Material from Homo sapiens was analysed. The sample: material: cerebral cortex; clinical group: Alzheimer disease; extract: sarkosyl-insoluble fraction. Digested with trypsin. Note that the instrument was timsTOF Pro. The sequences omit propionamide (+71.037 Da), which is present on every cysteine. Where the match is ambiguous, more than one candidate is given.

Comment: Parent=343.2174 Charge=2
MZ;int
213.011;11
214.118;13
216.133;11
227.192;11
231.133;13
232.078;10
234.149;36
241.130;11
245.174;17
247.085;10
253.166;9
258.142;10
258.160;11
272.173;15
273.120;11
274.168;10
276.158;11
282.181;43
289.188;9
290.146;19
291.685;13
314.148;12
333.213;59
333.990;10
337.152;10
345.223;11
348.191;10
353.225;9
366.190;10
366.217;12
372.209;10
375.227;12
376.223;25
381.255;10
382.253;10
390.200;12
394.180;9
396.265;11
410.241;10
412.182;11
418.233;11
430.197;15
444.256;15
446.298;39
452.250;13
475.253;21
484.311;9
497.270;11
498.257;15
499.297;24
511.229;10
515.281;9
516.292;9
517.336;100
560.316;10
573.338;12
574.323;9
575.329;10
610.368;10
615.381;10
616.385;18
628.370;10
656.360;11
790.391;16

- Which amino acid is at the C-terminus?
  Lysine (K).

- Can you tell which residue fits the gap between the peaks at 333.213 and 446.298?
  Gap 113.085: leucine or isoleucine (L/I), residue mass 113.084.

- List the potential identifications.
  APALVSK
Estimated probability: 90%
Alternative assignments: -

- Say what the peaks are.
  216.133 y2-H2O, 234.149 y2, 282.181 PAL internal, 333.213 y3, 353.225 b4, 446.298 y4, 517.336 y5

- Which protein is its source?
  Alpha-enolase (ENO1, P06733), residues 74 to 80.

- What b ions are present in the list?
  b4.

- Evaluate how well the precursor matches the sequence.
  Computed m/z 343.2158, giving +4.7 ppm error.